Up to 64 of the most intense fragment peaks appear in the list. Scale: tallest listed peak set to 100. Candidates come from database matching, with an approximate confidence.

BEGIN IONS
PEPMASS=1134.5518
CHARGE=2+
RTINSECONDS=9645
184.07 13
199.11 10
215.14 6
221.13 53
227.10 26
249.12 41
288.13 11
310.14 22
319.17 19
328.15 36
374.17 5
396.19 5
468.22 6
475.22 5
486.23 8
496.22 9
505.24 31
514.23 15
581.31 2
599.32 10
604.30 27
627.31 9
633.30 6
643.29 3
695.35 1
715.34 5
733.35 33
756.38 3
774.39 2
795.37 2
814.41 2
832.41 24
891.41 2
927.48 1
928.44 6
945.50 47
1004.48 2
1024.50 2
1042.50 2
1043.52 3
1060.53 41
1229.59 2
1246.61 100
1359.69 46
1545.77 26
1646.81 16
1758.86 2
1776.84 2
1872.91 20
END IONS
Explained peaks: internal PE-CO = 199.11, a2 = 221.13, internal PE = 227.10, b2 = 249.12, internal TW = 288.13, internal PET-H2O = 310.14, y3 = 319.17, internal PET = 328.15, internal FPE = 374.17, b3 = 396.19, internal FPET = 475.22, y5 = 505.24, internal PETW = 514.23, y6 = 604.30, internal PETWI = 627.31, y7-H2O = 715.34, y7 = 733.35, y8 = 832.41, y16-NH3 2+ = 928.44, y9 = 945.50, b8-H2O = 1004.48, y10 = 1060.53, y11-NH3 = 1229.59, y11 = 1246.61, y12 = 1359.69, y13 = 1545.77, y14 = 1646.81, y16 = 1872.91
Assignment: TFFPETWIWDLVEVGESGR
P(correct): 99%
Not ruled out: n/a
Theoretical neutral mass: 2267.0899 Da
Precursor error: -0.4 ppm
Explained intensity: 89%
Bonds covered: 13 of 18
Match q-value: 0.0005
Organism: Salmo salar
Order not shown by the fragments: T1-F2, P4-E5, G15-E16, S17-R19

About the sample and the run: Taxonomy: Salmo salar. Experimental condition: material: blood plasma. Digest: trypsin. Data were collected on Q Exactive.